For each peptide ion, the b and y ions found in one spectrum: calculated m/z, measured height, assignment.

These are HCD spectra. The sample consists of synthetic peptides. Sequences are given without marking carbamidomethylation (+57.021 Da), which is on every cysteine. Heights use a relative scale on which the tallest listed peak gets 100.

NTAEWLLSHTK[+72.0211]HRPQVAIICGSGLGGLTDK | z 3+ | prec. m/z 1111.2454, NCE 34
147.113=51% y1+
216.098=100% b2+
262.140=56% y2+
287.135=25% b3+
363.187=65% y3+
416.178=80% b4+
476.271=18% y4+
533.293=23% y5+
590.314=61% y6+
602.257=43% b5+
715.341=32% b6+
760.420=31% y8+
823.924=16% b13++
847.452=15% y9+
904.473=23% y10+
1052.516=11% b9+
1078.074=34% b18++
1134.616=23% b19++
1243.142=15% b21++
1353.680=21% b11+
1400.222=15% b25++
1460.778=12% y15+
1646.840=16% b13+

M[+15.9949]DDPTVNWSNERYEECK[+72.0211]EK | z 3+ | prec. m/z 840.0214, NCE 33
147.113=25% y1+
263.070=100% b2+
276.155=11% y2+
378.097=94% b3+
476.271=10% y3+

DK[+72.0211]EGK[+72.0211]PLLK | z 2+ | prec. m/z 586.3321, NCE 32
147.113=62% y1+
260.197=32% y2+
316.150=87% b2+
373.281=5% y3+
400.195=2% b6++
445.193=32% b3+
470.334=95% y4+
502.214=7% b4+
528.819=7% y8++
670.450=6% y5+
702.330=9% b5+
727.471=89% y6+
799.383=1% b6+
856.514=100% y7+
912.467=2% b7+
1056.630=1% y8+

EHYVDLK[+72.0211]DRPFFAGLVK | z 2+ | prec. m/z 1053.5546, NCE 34
147.113=15% y1+
246.181=15% y2+
267.109=100% b2+
359.265=3% y3+
416.287=11% y4+
430.172=80% b3+
487.324=6% y5+
529.241=11% b4+
575.324=2% y10++
634.392=3% y6+
644.267=12% b5+
731.924=2% y12++
757.352=7% b6+
789.438=3% y13++
810.396=4% b12++
838.972=2% y14++
845.915=4% b13++
874.426=13% b14++
878.513=7% y8+
920.504=9% y15++
930.968=8% b15++
957.468=3% b7+
980.502=2% b16++
989.033=4% y16++
1034.615=17% y9+
1072.495=5% b8+
1149.641=10% y10+
1228.596=6% b9+
1325.648=2% b10+
1349.758=15% y11+
1462.842=21% y12+
1472.717=2% b11+
1577.869=21% y13+
1676.937=21% y14+
1747.844=2% b14+
1840.000=16% y15+
1860.928=3% b15+

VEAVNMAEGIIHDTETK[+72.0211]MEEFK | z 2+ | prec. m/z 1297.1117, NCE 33
147.113=16% y1+
229.118=62% b2+
294.181=42% y2+
300.155=100% b3+
399.224=18% b4+
423.224=17% y3+
513.267=11% b5+
552.266=22% y4+
644.307=12% b6+
683.307=27% y5+
715.344=9% b7+
733.827=9% y11++
883.423=11% y6+
901.408=9% b9+
984.471=23% y7+
1014.492=8% b10+
1113.513=10% y8+
1214.561=19% y9+
1264.635=10% b12+
1329.588=27% y10+
1379.662=8% b13+
1466.647=48% y11+
1579.731=29% y12+
1692.815=9% y13+
1749.836=13% y14+
1878.879=9% y15+

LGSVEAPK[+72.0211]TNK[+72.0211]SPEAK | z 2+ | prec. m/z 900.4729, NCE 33
147.113=15% y1+
171.113=14% b2+
218.150=37% y2+
258.145=55% b3+
444.245=55% y4+
531.277=37% y5+
557.293=11% b6+
622.330=26% y10++
845.436=19% y7+
946.484=60% y8+
1146.600=12% y9+
1243.653=100% y10+
1314.690=28% y11+

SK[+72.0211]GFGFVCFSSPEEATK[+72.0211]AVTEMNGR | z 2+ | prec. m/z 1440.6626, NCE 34
175.119=44% y1+
288.155=22% b2+
345.177=67% b3+
346.183=38% y3+
477.224=49% y4+
606.266=20% y5+
707.314=92% y6+
806.383=57% y7+
877.420=79% y8+
1077.536=35% y9+
1178.583=53% y10+
1249.620=25% y11+
1378.663=31% y12+
1604.758=100% y14+
1691.791=45% y15+
1778.823=35% y16+

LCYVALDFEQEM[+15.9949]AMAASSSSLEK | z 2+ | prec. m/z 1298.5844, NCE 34
147.113=35% y1+
476.271=38% y4+
650.336=37% y6+
737.368=50% y7+
808.405=38% y8+
879.442=100% y9+

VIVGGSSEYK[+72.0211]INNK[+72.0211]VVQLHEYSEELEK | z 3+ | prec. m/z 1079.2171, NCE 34
147.113=25% y1+
213.160=100% b2+
276.155=24% y2+
389.239=23% y3+
734.357=14% y6+
897.420=40% y7+
1016.005=29% y16++
1026.463=35% y8+
1072.547=21% y17++
1163.521=57% y9+
1172.605=15% y18++
1276.606=20% y10+
1404.664=25% y11+
1405.690=25% y22++
1503.733=43% y12+
1602.801=18% y13+

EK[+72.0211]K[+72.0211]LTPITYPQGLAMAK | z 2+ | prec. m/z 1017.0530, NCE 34
147.113=18% y1+
218.150=20% y2+
330.166=44% b2+
349.190=9% y3+
420.228=22% y4+
530.282=63% b3+
540.281=5% y10++
590.333=19% y6+
643.366=5% b4+
744.414=5% b5+
815.444=100% y8+
908.482=6% b15++
978.508=21% y9+
1079.555=19% y10+
1192.639=7% y11+
1289.692=63% y12+
1390.740=16% y13+
1503.824=7% y14+

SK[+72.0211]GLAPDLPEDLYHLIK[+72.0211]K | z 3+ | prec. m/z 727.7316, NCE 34
147.113=14% y1+
173.092=7% b3++
288.155=46% b2+
345.177=100% b3+
347.229=48% y2+
371.193=4% b7++
458.261=10% b4+
460.313=12% y3+
529.298=7% b5+
573.397=10% y4+
626.351=9% b6+
664.366=24% y10++
710.456=20% y5+
720.909=5% y11++
826.948=12% y13++
862.467=5% y14++
873.519=8% y6+
986.603=9% y7+
1101.630=8% y8+
1195.584=7% b11+
1230.673=5% y9+
1327.726=51% y10+
1440.810=5% y11+

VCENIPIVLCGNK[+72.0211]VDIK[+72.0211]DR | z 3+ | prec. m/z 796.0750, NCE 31
175.119=47% y1+
290.146=27% y2+
302.177=2% y4++
359.690=1% y5++
490.262=54% y3+
509.282=5% y7++
566.304=2% y8++
594.815=1% y9++
603.346=46% y4+
674.830=8% y10++
718.373=100% y5+
817.441=80% y6+
834.926=1% b14++
885.975=1% y14++
925.481=1% b8+
1017.557=21% y7+
1038.565=1% b9+
1131.600=16% y8+
1188.622=44% y9+